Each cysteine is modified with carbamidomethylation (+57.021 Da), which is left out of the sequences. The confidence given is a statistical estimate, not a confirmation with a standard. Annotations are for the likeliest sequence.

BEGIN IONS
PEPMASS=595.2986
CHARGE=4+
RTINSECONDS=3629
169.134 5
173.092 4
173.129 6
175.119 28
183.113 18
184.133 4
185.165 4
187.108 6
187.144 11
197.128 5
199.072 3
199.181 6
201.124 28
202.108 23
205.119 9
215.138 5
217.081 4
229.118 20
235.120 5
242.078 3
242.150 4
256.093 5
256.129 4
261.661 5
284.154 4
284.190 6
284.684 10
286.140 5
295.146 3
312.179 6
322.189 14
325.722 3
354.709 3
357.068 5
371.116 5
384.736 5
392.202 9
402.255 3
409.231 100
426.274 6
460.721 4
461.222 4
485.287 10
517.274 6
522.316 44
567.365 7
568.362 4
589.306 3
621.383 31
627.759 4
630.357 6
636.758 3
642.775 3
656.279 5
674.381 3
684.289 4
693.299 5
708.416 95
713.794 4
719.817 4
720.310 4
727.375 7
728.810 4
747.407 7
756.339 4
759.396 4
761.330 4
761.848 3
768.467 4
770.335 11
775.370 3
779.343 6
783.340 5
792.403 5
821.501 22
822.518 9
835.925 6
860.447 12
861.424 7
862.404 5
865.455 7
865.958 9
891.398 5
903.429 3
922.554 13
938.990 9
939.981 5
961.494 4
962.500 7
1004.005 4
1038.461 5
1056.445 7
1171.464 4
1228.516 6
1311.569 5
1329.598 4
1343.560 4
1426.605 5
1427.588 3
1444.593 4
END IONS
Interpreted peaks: 175.12 y1 | 312.18 y2 | 409.23 y3 | 205.12 y3++ | 522.32 y4 | 261.66 y4++ | 621.38 y5 | 708.42 y6 | 354.71 y6++ | 821.50 y7 | 922.55 y8 | 865.46 y15++ | 938.99 y16++ | 229.12 b2 | 286.14 b3 | 642.78 b11++ | 693.30 b12++ | 779.34 b14++ | 392.20 y3-NH3 | 684.29 b12-H2O++ | 719.82 b13-H2O++ | 720.31 b13-NH3++ | 770.34 b14-H2O++ | 201.12 a2 | 173.09 internal TA | 187.11 internal SV | 187.14 internal TI-CO | 197.13 internal TI-H2O | 199.07 internal SE-H2O | 215.14 internal TI | 217.08 internal SE | 235.12 internal PH | 865.96 y15++ 13C
Assignment: LDGSEFSNRYDTATISVLPHR
Conf.: 99%
Runners-up: nothing close
Mods: none
Monoisotopic mass: 2377.1662 Da
Cleavages seen: 14 of 20
Source protein: RRM domain-containing protein (Esi_0053_0089, D8LPT5)
Location: 248-268
Species: Ectocarpus siliculosus
Observed mass: 2377.165 Da

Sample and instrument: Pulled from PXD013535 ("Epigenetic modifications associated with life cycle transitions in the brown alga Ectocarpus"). The sample was obtained from Ectocarpus siliculosus. Recorded for this sample: strain: Ec32; material: histones from isolated nuclei; extract: acid-extracted histones, SDS-PAGE gel band, protease digest. The proteins underwent trypsin digestion. The measurements used Q Exactive HF-X as the mass spectrometer and HCD for fragmentation.